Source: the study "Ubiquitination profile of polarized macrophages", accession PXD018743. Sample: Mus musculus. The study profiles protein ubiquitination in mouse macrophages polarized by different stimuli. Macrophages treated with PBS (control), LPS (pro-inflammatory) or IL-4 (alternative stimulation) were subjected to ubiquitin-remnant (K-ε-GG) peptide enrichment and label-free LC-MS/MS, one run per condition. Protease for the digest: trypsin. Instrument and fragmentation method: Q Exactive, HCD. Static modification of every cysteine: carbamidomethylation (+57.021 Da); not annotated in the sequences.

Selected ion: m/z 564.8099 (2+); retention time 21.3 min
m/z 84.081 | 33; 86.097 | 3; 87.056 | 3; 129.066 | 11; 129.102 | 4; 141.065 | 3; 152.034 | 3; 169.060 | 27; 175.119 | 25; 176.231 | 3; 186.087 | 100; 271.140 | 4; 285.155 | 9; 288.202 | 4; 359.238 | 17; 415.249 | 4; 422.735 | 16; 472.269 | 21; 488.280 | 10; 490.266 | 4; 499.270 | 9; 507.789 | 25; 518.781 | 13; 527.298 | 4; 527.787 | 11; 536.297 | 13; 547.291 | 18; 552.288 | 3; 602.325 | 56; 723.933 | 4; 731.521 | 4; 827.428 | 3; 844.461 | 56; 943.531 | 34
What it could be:
- GQVK[GG]NEALR	very strong, 99%
Bond coverage: 8 of 8
From protein: Cell division cycle protein 23 homolog (Cdc23, Q8BGZ4)
Position in protein: 144-152
Measured neutral mass: 1127.605 Da
Residues whose order the peaks leave open: none
Fragment matches:
m/z 84.081 | 33 [n/a]; 86.097 | 3 [immonium L/I]; 87.056 | 3 [immonium N]; 129.066 | 11 [n/a]; 129.102 | 4 [n/a]; 141.065 | 3 [n/a]; 152.034 | 3 [n/a]; 169.060 | 27 [b(2)-NH3]; 175.119 | 25 [y(1)]; 176.231 | 3 [n/a]; 186.087 | 100 [b(2)]; 271.140 | 4 [n/a]; 285.155 | 9 [b(3)]; 288.202 | 4 [y(2)]; 359.238 | 17 [y(3)]; 415.249 | 4 [n/a]; 422.735 | 16 [y(6)(2+)]; 472.269 | 21 [y(7)(2+)]; 488.280 | 10 [y(4)]; 490.266 | 4 [n/a]; 499.270 | 9 [n/a]; 507.789 | 25 [n/a]; 518.781 | 13 [n/a]; 527.298 | 4 [b(4)]; 527.787 | 11 [y(8)-NH3(2+)]; 536.297 | 13 [y(8)(2+)]; 547.291 | 18 [n/a]; 552.288 | 3 [n/a]; 602.325 | 56 [y(5)]; 723.933 | 4 [n/a]; 731.521 | 4 [n/a]; 827.428 | 3 [y(6)-NH3]; 844.461 | 56 [y(6)]; 943.531 | 34 [y(7)]